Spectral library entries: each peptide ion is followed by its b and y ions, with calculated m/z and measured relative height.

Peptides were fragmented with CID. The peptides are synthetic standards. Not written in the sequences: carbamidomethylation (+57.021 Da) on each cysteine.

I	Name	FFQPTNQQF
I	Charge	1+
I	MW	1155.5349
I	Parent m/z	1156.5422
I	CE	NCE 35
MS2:
423.203/20 (b3)
536.246/20 (y4)
734.347/1000 (y6)
735.346/100 (b6)
862.405/170 (y7)
863.405/180 (b7)
991.463/240 (b8)

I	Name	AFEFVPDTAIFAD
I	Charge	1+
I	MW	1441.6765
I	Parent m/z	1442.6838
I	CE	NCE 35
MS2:
594.292/70 (b5)
637.319/20 (y6)
849.399/1000 (y8)
907.420/80 (b8)
948.467/100 (y9)
978.457/260 (b9)
1091.541/770 (b10)
1095.536/50 (y10)
1224.578/40 (y11)
1238.609/670 (b11)
1309.646/780 (b12)

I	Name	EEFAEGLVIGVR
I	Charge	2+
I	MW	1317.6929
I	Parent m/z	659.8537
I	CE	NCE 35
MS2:
259.092/100 (b2)
274.187/150 (y2)
328.726/30 (y6^2)
331.209/610 (y3)
357.237/60 (y7^2)
406.161/70 (b3)
421.758/30 (y8^2)
444.293/660 (y4)
457.277/70 (y9^2)
477.198/250 (b4)
530.811/280 (y10^2)
543.361/840 (y5)
595.332/220 (y11^2)
606.241/420 (b5)
656.445/20 (y6)
713.467/1000 (y7)
776.346/240 (b7)
842.509/420 (y8)
875.415/240 (b8)
913.547/170 (y9)
988.499/500 (b9)
1045.520/170 (b10)
1060.615/220 (y10)
1144.589/230 (b11)
1189.658/10 (y11)